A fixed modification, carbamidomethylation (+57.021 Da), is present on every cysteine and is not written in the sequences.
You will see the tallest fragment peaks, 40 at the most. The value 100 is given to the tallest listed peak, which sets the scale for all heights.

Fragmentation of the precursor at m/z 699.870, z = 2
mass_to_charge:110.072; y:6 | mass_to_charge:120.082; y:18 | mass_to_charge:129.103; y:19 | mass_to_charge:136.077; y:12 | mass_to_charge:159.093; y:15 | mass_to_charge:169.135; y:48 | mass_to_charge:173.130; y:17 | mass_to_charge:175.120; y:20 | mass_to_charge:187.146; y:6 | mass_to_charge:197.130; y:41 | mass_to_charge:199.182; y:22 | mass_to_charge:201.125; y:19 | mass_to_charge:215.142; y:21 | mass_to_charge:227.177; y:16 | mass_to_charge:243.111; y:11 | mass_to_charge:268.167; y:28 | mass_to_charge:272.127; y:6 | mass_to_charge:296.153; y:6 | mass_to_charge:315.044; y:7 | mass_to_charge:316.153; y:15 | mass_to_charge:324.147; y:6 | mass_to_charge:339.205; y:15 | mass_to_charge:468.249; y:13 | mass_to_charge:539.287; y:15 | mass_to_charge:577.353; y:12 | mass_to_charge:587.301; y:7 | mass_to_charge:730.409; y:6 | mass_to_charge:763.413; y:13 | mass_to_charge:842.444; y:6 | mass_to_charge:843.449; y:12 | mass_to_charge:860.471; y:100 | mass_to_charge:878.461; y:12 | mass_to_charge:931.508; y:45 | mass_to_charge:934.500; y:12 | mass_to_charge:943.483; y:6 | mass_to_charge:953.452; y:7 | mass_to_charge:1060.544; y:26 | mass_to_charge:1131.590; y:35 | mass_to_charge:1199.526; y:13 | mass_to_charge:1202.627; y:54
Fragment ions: 860.471 = y8, 1202.627 = y12, 169.135 = a2, 931.508 = y9, 197.130 = b2, 1131.590 = y11, 268.167 = b3, 1060.544 = y10, 175.120 = y1, 120.082 = imm. F, 539.287 = b6, 339.205 = b4, 468.249 = b5, 763.413 = y7, 577.353 = y5, 843.449 = y8-NH3, 272.127 = internal AAE
Leading candidate: PVAAEAPGEAFLAR (good, 90%)
Formula: C63H99N17O19; Theoretical neutral mass: 1397.7303 Da; Share of listed intensity explained: 65%; Backbone bonds with an ion: 8 of 13; Species: Homo sapiens

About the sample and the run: The sample was prepared from Homo sapiens. The fragmentation method was HCD.